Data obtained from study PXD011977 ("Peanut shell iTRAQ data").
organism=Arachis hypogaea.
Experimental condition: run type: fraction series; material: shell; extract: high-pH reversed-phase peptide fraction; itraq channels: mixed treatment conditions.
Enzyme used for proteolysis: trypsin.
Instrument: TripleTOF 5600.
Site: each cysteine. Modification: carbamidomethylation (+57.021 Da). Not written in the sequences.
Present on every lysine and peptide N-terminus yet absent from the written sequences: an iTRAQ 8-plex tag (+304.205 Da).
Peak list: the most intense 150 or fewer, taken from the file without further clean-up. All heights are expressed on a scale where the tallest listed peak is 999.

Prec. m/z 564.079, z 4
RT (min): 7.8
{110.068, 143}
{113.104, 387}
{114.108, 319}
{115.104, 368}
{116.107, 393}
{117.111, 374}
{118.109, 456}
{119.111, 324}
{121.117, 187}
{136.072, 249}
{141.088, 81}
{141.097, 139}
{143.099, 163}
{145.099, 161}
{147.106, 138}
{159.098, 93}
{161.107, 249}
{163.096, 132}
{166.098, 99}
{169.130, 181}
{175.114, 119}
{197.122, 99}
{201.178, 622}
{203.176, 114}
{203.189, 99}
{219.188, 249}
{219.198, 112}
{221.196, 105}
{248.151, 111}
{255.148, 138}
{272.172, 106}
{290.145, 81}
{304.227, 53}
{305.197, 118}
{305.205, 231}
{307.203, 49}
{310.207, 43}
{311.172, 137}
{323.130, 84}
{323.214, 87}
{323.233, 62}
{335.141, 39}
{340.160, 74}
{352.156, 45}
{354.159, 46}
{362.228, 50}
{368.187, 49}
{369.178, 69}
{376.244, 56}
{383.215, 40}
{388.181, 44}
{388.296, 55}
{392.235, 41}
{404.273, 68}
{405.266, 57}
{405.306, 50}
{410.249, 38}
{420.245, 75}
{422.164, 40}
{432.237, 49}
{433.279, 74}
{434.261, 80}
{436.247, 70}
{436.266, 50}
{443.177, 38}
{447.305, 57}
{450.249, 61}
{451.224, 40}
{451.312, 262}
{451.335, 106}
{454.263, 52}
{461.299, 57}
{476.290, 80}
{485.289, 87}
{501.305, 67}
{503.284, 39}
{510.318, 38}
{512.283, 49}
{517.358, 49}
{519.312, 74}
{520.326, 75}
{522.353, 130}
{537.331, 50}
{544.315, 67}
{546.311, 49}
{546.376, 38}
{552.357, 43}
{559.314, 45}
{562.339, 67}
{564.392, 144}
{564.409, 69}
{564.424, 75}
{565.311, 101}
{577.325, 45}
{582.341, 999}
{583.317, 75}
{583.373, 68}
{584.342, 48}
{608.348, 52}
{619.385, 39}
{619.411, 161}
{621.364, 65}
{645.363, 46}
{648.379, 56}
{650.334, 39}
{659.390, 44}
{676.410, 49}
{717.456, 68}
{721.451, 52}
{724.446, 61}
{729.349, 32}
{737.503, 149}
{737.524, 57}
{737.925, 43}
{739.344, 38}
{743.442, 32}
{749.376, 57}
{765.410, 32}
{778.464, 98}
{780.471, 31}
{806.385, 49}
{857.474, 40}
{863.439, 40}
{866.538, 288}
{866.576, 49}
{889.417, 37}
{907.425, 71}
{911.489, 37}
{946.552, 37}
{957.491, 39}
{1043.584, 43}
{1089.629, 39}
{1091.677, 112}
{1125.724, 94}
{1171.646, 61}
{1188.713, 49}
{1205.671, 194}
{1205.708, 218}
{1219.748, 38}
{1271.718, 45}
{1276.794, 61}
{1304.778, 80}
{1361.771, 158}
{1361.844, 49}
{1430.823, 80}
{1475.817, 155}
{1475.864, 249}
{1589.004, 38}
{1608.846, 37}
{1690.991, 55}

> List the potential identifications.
{"KEPQNVGNPVPVNPR": "very high"}

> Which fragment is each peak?
582.341,y5+
118.109,reporter ion
116.107,reporter ion
113.104,reporter ion
117.111,reporter ion
115.104,reporter ion
119.111,reporter ion
114.108,reporter ion
1475.864,b8+
1205.708,b5+
121.117,reporter ion
737.503,b1+
255.148,y2-NH3+
311.172,int(NPV)
1091.677,b4+
272.172,y2+
778.464,y7+
485.289,y4+
1304.778,b6+
1276.794,a6+
537.331,b4-H2O++
1188.713,b5-NH3+
866.576,b2+

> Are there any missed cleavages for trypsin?
After K1; 1 in total.

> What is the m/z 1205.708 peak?
m/z 1205.708 = b5+; the first 5 residues (KEPQN), charge 1+.